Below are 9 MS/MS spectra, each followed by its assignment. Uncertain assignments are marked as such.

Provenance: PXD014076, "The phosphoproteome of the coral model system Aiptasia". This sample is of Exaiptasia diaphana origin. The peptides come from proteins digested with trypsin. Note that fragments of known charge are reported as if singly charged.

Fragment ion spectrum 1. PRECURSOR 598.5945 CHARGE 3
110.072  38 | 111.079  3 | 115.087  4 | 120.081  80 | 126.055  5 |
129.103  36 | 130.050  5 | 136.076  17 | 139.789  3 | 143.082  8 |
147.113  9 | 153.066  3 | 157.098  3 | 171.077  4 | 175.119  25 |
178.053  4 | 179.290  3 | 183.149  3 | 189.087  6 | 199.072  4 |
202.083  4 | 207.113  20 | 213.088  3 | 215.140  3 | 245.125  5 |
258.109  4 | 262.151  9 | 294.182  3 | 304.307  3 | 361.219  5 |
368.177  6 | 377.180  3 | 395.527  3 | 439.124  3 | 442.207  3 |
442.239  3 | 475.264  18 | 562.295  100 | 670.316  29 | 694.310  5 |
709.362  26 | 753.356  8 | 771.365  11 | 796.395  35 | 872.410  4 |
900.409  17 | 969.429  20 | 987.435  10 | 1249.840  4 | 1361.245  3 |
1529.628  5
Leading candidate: S(+79.97)TDRLDTESFSNVSR
Probability correct: 75%
Could also be: ST(+79.97)DRLDTESFSNVSR [20%]
Too few site-determining ions to place the modification firmly.
Peaks accounted for for the first candidate: [(175.119, "y(1)"), (262.151, "y(2)"), (361.219, "y(3)"), (475.264, "y(4)"), (562.295, "y(5)"), (709.362, "y(6)"), (796.395, "y(7)"), (245.125, "y(2)-NH3"), (171.077, "b(2)-H3PO4"), (442.207, "b(4)-H3PO4"), (670.316, "b(6)-H3PO4"), (771.365, "b(7)-H3PO4"), (900.409, "b(8)-H3PO4"), (987.435, "b(9)-H3PO4"), (202.083, "internal SN"), (120.081, "immonium F")]

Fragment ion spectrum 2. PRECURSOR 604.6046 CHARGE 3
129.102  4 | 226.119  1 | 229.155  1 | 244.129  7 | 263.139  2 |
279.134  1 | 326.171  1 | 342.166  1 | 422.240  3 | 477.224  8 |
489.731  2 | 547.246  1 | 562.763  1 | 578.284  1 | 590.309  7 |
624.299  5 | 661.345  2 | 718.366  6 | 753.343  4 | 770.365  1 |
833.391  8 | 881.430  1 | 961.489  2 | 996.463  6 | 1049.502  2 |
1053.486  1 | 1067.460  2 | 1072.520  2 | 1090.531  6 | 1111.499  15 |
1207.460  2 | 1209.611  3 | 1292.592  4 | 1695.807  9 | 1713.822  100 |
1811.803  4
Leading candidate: (-17.03)-QLS(+79.97)KSDEKDGALGNMR
Probability correct: 95%
Could also be: n/a
Precursor mass error: -0.1 ppm
Matched intensity: 32%
Stretches of unproven order: Q1-K4, S5-D6, G13-R16
Peaks accounted for: [(477.224, "y(4)"), (590.309, "y(5)"), (661.345, "y(6)"), (718.366, "y(7)"), (833.391, "y(8)"), (961.489, "y(9)"), (1090.531, "y(10)"), (1292.592, "y(12)"), (1072.520, "y(10)-H2O"), (422.240, "b(4)-H3PO4"), (624.299, "b(6)-H3PO4"), (753.343, "b(7)-H3PO4"), (881.430, "b(8)-H3PO4"), (996.463, "b(9)-H3PO4"), (1053.486, "b(10)-H3PO4"), (562.763, "b(11)-H3PO4^2+"), (770.365, "b(15)-H3PO4^2+"), (1811.803, "parent")]

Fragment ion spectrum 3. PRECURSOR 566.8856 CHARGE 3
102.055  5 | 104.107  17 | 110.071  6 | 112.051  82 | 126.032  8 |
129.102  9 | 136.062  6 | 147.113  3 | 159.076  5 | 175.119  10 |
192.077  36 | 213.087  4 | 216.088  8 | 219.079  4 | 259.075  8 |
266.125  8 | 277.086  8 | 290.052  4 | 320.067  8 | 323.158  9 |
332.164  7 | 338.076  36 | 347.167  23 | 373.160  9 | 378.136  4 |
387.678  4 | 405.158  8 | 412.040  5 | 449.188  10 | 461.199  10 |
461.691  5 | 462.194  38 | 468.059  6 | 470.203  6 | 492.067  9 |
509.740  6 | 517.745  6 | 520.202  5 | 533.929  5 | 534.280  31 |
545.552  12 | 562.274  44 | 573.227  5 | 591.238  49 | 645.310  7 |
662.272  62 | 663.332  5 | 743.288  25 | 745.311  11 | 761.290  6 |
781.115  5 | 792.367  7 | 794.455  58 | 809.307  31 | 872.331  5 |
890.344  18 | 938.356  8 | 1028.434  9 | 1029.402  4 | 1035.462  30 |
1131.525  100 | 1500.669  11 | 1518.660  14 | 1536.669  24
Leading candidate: HQNS(+79.97)ITEM(+15.99)AEDGDR
Probability correct: 99%
Could also be: n/a
Precursor mass error: -0.2 ppm
Matched intensity: 41%
Stretches of unproven order: H1-Q2, N3-I5, G12-D13
Peaks accounted for: [(175.119, "y(1)"), (347.167, "y(3)"), (462.194, "y(4)"), (591.238, "y(5)"), (662.272, "y(6)"), (809.307, "y(7)"), (405.158, "y(7)^2+"), (938.356, "y(8)"), (520.202, "y(9)^2+"), (266.125, "b(2)"), (761.290, "b(6)"), (890.344, "b(7)"), (573.227, "y(5)-H2O"), (745.311, "y(7)-CH4SO"), (373.160, "y(7)-CH4SO^2+"), (449.188, "b(4)-H3PO4"), (562.274, "b(5)-H3PO4"), (743.288, "b(6)-H2O"), (332.164, "b(6)-H3PO4^2+"), (792.367, "b(7)-H3PO4"), (872.331, "b(7)-H2O"), (470.203, "b(8)-H3PO4^2+"), (545.552, "parent-CH4SO^3+"), (378.136, "internal TEM(+15.99)"), (102.055, "immonium E"), (110.071, "immonium H")]

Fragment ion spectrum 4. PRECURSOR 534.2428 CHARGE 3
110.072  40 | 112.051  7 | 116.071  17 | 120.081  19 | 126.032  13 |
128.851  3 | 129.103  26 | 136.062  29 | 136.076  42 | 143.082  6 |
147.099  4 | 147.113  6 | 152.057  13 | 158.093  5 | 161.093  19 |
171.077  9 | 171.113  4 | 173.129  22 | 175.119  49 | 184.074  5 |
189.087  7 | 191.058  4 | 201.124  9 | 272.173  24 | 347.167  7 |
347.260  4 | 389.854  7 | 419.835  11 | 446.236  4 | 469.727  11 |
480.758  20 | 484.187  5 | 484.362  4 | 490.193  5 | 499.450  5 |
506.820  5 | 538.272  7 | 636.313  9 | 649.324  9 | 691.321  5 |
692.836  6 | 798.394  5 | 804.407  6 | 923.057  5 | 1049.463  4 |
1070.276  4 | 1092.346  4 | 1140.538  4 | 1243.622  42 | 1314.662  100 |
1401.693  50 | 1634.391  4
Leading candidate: TSAS(+79.97)VDRLNMVGDR
Probability correct: 90%
Could also be: TS(+79.97)ASVDRLNMVGDR [10%]
Too few site-determining ions to place the modification firmly.
Precursor mass error: -0.7 ppm
Matched intensity: 45%
Stretches of unproven order: T1-S2, A3-V5, N9-M10, G12-D13
Peaks accounted for for the first candidate: [(175.119, "y(1)"), (347.167, "y(3)"), (446.236, "y(4)"), (691.321, "y(6)"), (804.407, "y(7)"), (480.758, "y(8)^2+"), (538.272, "y(9)^2+"), (189.087, "b(2)"), (158.093, "y(1)-NH3"), (1243.622, "y(11)-H3PO4"), (1314.662, "y(12)-H3PO4"), (1401.693, "y(13)-H3PO4"), (171.077, "b(2)-H2O"), (161.093, "a(2)")]

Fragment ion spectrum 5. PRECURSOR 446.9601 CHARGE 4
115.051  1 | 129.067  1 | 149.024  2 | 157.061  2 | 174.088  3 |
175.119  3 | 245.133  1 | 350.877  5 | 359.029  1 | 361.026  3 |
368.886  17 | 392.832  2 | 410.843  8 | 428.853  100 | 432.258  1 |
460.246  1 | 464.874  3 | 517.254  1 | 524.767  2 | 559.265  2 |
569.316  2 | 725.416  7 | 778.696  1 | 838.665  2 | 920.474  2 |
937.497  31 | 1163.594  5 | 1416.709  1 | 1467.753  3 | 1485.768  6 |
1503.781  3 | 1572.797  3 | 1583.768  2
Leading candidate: NSPRS(+79.97)PEPDRHGSIR
Probability correct: 50%
Could also be: NS(+79.97)PRSPEPDRHGSIR [50%]
Too few site-determining ions to place the modification firmly.
Peaks accounted for for the first candidate: [(175.119, "y(1)"), (432.258, "y(4)"), (569.316, "y(5)"), (725.416, "y(6)"), (937.497, "y(8)"), (1163.594, "y(10)"), (920.474, "y(8)-NH3"), (460.246, "y(8)-H2O^2+"), (524.767, "y(9)-H2O^2+"), (1485.768, "y(13)-H3PO4"), (1572.797, "y(14)-H3PO4"), (174.088, "a(2)")]

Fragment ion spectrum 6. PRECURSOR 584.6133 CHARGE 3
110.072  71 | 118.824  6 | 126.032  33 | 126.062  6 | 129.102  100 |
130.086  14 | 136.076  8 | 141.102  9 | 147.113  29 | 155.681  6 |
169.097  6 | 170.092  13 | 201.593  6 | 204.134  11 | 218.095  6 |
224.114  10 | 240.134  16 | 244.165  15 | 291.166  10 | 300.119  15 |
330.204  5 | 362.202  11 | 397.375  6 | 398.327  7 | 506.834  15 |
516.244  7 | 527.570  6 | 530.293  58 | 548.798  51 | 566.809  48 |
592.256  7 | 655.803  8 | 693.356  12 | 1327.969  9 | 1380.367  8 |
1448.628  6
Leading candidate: KGPSDWHNHYPAASGK
Probability correct: 90%
Could also be: n/a
Precursor mass error: +0.3 ppm
Matched intensity: 55%
Stretches of unproven order: K1-H9, P11-A12
Peaks accounted for: [(147.113, "y(1)"), (204.134, "y(2)"), (291.166, "y(3)"), (362.202, "y(4)"), (530.293, "y(6)"), (693.356, "y(7)"), (129.102, "y(1)-H2O"), (130.086, "y(1)-NH3"), (169.097, "b(2)-NH3"), (240.134, "internal PAA"), (300.119, "internal PSD"), (110.072, "immonium H"), (136.076, "immonium Y")]

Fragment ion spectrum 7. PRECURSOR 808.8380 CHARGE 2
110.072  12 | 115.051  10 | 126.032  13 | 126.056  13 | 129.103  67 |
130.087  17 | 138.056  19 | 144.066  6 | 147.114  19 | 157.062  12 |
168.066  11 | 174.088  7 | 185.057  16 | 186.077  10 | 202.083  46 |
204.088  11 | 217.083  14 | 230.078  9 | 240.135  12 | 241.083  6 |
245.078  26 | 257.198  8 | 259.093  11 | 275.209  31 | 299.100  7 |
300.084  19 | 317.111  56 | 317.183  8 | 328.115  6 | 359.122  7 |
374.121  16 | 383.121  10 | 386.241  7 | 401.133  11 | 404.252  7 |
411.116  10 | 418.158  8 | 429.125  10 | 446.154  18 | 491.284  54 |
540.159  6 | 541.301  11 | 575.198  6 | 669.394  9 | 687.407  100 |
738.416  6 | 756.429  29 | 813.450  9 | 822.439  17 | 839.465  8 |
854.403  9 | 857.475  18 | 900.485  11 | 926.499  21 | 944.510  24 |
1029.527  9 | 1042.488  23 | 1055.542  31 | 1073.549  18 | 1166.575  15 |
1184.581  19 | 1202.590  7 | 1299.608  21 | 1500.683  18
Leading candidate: SNDEESTS(+79.97)PVSEKK
Probability correct: 99%
Could also be: n/a
Precursor mass error: +0.0 ppm
Matched intensity: 67%
Stretches of unproven order: S1-N2, S6-T7, P9-V10
Peaks accounted for: [(147.114, "y(1)"), (275.209, "y(2)"), (404.252, "y(3)"), (491.284, "y(4)"), (687.407, "y(6)"), (854.403, "y(7)"), (1042.488, "y(9)"), (202.083, "b(2)"), (317.111, "b(3)"), (446.154, "b(4)"), (575.198, "b(5)"), (129.103, "y(1)-H2O"), (130.087, "y(1)-NH3"), (257.198, "y(2)-H2O"), (386.241, "y(3)-H2O"), (669.394, "y(6)-H2O"), (756.429, "y(7)-H3PO4"), (857.475, "y(8)-H3PO4"), (944.510, "y(9)-H3PO4"), (1073.549, "y(10)-H3PO4"), (1202.590, "y(11)-H3PO4"), (185.057, "b(2)-NH3"), (299.100, "b(3)-H2O"), (300.084, "b(3)-NH3"), (429.125, "b(4)-NH3"), (174.088, "a(2)"), (418.158, "a(4)"), (217.083, "internal ES"), (230.078, "internal ND"), (241.083, "internal EE-H2O"), (245.078, "internal DE"), (259.093, "internal EE"), (359.122, "internal NDE"), (374.121, "internal DEE"), (541.301, "internal PVSEK")]

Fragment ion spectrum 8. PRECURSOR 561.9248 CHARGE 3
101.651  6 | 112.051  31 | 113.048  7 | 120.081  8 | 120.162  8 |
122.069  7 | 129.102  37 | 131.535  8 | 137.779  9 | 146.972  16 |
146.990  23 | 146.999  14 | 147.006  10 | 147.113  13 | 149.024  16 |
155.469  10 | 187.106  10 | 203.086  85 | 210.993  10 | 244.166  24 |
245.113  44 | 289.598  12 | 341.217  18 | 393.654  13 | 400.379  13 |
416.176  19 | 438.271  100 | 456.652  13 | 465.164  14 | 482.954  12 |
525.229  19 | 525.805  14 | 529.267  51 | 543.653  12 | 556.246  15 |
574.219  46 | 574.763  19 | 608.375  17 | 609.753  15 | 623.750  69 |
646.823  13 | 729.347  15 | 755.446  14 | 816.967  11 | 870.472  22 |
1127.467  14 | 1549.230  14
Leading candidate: KS(+79.97)MSYHDFAVPPPK
Probability correct: 55%
Could also be: KSMS(+79.97)YHDFAVPPPK [45%]
Too few site-determining ions to place the modification firmly.
Peaks accounted for for the first candidate: [(147.113, "y(1)"), (244.166, "y(2)"), (341.217, "y(3)"), (438.271, "y(4)"), (608.375, "y(6)"), (755.446, "y(7)"), (870.472, "y(8)"), (465.164, "b(7)^2+"), (574.219, "b(9)^2+"), (623.750, "b(10)^2+"), (129.102, "y(1)-H2O"), (729.347, "y(13)-H3PO4^2+"), (416.176, "b(7)-H3PO4^2+"), (456.652, "b(7)-NH3^2+"), (525.229, "b(9)-H3PO4^2+"), (574.763, "b(10)-H3PO4^2+"), (529.267, "parent-H3PO4^3+"), (556.246, "parent-NH3^3+"), (120.081, "immonium F")]

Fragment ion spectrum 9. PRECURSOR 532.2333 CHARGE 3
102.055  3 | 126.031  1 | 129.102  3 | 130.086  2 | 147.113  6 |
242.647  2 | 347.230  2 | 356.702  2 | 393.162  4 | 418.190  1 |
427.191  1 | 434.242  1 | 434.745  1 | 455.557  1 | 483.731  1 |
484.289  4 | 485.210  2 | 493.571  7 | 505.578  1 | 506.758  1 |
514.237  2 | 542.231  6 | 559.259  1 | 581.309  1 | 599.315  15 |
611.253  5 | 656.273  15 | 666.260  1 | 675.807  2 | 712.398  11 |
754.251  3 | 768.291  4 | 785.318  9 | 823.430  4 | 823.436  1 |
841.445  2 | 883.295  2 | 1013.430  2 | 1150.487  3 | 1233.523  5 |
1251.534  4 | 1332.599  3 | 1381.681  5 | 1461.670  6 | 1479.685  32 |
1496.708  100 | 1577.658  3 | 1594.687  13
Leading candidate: DRSGS(+79.97)GNELDHTVK
Probability correct: 55%
Could also be: DRS(+79.97)GSGNELDHTVK [45%]
Too few site-determining ions to place the modification firmly.
Peaks accounted for for the first candidate: [(147.113, "y(1)"), (347.230, "y(3)"), (484.289, "y(4)"), (242.647, "y(4)^2+"), (599.315, "y(5)"), (712.398, "y(6)"), (356.702, "y(6)^2+"), (841.445, "y(7)"), (506.758, "y(9)^2+"), (754.251, "b(7)"), (883.295, "b(8)"), (129.102, "y(1)-H2O"), (130.086, "y(1)-NH3"), (581.309, "y(5)-H2O"), (823.430, "y(7)-H2O"), (1381.681, "y(13)-H3PO4"), (485.210, "b(5)-H3PO4"), (542.231, "b(6)-H3PO4"), (656.273, "b(7)-H3PO4"), (785.318, "b(8)-H3PO4"), (393.162, "b(8)-H3PO4^2+"), (1013.430, "b(10)-H3PO4"), (1150.487, "b(11)-H3PO4"), (1251.534, "b(12)-H3PO4"), (666.260, "b(12)-H2O^2+"), (675.807, "b(13)-H3PO4^2+"), (1594.687, "parent"), (102.055, "immonium E")]